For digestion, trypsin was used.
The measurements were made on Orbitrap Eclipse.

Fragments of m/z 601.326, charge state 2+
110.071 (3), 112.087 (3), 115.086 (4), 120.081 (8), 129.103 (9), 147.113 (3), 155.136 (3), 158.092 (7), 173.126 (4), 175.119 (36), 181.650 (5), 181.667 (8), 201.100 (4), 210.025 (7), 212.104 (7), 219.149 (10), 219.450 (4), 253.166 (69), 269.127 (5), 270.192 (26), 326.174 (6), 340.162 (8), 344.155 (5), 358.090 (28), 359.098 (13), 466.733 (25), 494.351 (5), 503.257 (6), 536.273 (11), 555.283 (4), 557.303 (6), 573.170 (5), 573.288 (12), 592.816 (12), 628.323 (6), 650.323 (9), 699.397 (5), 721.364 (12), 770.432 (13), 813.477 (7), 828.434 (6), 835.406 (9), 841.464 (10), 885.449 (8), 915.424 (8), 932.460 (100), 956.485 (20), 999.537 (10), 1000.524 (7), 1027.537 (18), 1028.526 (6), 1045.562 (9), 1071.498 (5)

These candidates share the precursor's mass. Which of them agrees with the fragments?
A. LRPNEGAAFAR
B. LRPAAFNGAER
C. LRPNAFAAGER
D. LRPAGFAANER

C fits best. b and y ions matched: 8 for A, 7 for B, 12 for C and 6 for D.

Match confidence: 0.99
Peak identities:
112.087 immonium R-NH3
120.081 immonium F
158.092 y1-NH3
175.119 y1
212.104 internal PN
253.166 b2-NH3
270.192 b2
344.155 y3-NH3
466.733 y9^2
503.257 y5
536.273 y10-NH3^2
592.816 p-NH3^2
650.323 y6
699.397 b6
721.364 y7
770.432 b7
813.477 a8
835.406 y8
841.464 b8
915.424 y9-NH3
932.460 y9
999.537 a10
1027.537 b10